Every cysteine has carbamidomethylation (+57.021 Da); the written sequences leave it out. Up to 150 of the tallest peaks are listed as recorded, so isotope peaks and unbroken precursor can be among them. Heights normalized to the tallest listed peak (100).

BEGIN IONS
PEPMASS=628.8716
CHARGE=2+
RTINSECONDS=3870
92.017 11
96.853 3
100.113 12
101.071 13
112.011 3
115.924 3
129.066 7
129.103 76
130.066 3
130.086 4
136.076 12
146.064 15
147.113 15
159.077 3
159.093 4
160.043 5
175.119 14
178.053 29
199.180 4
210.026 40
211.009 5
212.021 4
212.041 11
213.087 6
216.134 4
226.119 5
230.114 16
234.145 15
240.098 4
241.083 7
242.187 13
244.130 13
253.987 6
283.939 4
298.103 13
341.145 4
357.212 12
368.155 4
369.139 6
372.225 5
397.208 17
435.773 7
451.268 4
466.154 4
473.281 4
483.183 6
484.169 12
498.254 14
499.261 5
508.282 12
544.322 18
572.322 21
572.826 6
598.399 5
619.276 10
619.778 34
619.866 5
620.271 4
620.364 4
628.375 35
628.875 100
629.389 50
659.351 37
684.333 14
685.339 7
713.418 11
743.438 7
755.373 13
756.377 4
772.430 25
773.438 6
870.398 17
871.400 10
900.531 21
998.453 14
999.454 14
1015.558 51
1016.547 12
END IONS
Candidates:
1. IKDKIDAGIQR - 0.99
PTMs: none
Formula: C54H97N17O17
Protein: UDP-2-acetamido-2-deoxy-3-oxo-D-glucuronate aminotransferase (wbpE, Q9HZ76)
Location: 14-24
Neutral mass: 1255.729 Da
Residues whose order the peaks leave open: G8-Q10
Interpreted peaks: 101.071 immonium Q, 175.119 y1, 242.187 b2, 357.212 b3, 372.225 int. KDK, 473.281 y4, 508.282 y9++, 544.322 y5, 572.322 y10++, 572.826 y10++ isotope, 598.399 b5, 619.866 p-H2O++, 620.364 p-H2O++ isotope, 628.875 p++, 659.351 y6, 713.418 b6, 772.430 y7, 773.438 y7 isotope, 900.531 y8, 1015.558 y9
Likely also present: QEGADAWTYSK [z=2] - 147.113 y1, 234.145 y2, 397.208 y3, 498.254 y4, 684.333 y5, 755.373 y6, 870.398 y7

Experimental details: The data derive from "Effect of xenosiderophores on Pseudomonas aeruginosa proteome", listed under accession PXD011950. Taxonomy: Pseudomonas aeruginosa PAO1. Conditions of this sample: strain: PAO1; material: cell lysate; medium: iron-starvation medium. For digestion, trypsin was used. The measurements were made on Q Exactive.